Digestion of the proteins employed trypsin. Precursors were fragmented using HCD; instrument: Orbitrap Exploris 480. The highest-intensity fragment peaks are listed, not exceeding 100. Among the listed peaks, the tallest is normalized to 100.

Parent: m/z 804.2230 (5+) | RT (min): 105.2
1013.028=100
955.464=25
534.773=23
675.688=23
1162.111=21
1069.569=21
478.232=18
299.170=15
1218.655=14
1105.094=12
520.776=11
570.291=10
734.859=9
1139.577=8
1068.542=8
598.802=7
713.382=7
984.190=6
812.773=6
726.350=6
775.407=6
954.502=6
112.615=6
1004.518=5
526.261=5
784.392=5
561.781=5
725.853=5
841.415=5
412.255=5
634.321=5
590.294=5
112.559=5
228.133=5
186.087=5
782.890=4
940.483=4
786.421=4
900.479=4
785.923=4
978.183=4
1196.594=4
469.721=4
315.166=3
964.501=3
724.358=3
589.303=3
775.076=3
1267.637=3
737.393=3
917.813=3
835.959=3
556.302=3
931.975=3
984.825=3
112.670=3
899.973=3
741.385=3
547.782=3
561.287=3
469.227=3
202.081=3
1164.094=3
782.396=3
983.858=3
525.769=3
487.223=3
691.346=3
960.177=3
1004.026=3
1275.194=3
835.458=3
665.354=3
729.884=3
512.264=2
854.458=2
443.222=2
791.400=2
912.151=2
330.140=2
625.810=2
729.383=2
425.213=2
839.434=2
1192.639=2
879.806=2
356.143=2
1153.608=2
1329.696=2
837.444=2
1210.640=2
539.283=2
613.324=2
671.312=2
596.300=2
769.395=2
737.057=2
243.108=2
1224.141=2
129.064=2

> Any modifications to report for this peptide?
No, none to report.

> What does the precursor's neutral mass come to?
It comes to 4016.079 Da, via (m/z − 1.00728) × 5.

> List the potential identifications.
TNDRPSIGNLAGANSLLNALPEEVIQHTFNLKSQQAR [99%]

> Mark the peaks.
y17^2 = 1013.028; b9 = 955.464; b10^2 = 534.773; y17^3 = 675.688; y20^2 = 1162.111; y18^2 = 1069.569; b9^2 = 478.232; internal-NLA = 299.170; y21^2 = 1218.655; y19^2 = 1105.094; b11^2 = 570.291; b15^2 = 734.859; b11 = 1139.577; b10 = 1068.542; b12^2 = 598.802; y18^3 = 713.382; y27^3 isotope = 984.190; y21^3 = 812.773; b15-NH3^2 = 726.350; y20^3 isotope = 775.407; y17-NH3^2 = 1004.518; b10-NH3^2 = 526.261; b7 = 784.392; b11-NH3^2 = 561.781; b15-H2O^2 = 725.853; b8 = 841.415; internal-LLNA = 412.255; b13^2 = 634.321; b12-NH3^2 = 590.294; internal-NL = 228.133; internal-AN = 186.087; b16-NH3^2 = 782.890; b19^2 = 940.483; y13^2 isotope = 786.421; y15^2 isotope = 900.479; y13^2 = 785.923; b12 = 1196.594; b9-NH3^2 = 469.721; internal-NSL = 315.166; y16^2 = 964.501; y5 = 589.303; y20^3 = 775.076; b13 = 1267.637; y19^3 isotope = 737.393; y14^2 isotope = 835.959; b19-NH3^2 = 931.975; y15^2 = 899.973; b11-H2O^2 = 561.287; b9-H2O^2 = 469.227; internal-NS = 202.081; b16-H2O^2 = 782.396; y27^3 = 983.858; b10-H2O^2 = 525.769; b4 = 487.223; b14^2 = 691.346; y26^3 = 960.177; y17-H2O^2 = 1004.026; y22^2 = 1275.194; y14^2 = 835.458; y11^2 = 665.354; y12^2 isotope = 729.884; b16^2 = 791.400; internal-GANS = 330.140; b13-NH3^2 = 625.810; y12^2 = 729.383; b17-NH3^2 = 839.434; y10 = 1192.639; internal-PEE = 356.143; y20-NH3^2 = 1153.608; y11 = 1329.696; b6 = 671.312; y19^3 = 737.057; internal-GAN = 243.108; internal-AG = 129.064

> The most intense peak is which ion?
m/z 1013.028 is due to y17^2, that is, the last 17 residues (PEEVIQHTFNLKSQQAR), charge 2+.

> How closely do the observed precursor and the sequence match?
The expected m/z is 804.2238, making the error -1.0 ppm.